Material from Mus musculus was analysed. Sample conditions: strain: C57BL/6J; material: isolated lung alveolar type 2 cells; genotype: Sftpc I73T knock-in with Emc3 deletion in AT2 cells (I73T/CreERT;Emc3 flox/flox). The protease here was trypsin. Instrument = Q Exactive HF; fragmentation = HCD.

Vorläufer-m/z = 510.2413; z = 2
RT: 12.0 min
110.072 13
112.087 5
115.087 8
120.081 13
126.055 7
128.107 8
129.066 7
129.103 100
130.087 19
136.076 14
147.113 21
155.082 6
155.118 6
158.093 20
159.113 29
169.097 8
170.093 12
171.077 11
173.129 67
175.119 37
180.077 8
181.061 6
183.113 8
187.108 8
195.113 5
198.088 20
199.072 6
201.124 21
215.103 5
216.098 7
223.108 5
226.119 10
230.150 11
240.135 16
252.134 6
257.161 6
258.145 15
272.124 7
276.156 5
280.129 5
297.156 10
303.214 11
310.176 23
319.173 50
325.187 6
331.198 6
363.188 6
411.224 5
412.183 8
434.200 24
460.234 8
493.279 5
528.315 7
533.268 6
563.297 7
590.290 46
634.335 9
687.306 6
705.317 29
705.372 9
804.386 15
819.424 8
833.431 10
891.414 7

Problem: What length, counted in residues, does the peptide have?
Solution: Its length is 10 residues.

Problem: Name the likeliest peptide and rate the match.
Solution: QSVDGVDSGR, probability 0.99

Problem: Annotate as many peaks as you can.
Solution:
m/z 319.173: y3
m/z 590.290: y6
m/z 175.119: y1
m/z 705.317: y7
m/z 434.200: y4
m/z 158.093: y1-17
m/z 198.088: b2-18
m/z 804.386: y8
m/z 297.156: b3-18
m/z 412.183: b4-18
m/z 272.124: VDG internal
m/z 891.414: y9
m/z 216.098: b2
m/z 533.268: y5
m/z 199.072: b2-17
m/z 687.306: y7-18
m/z 112.087: Imm-R-17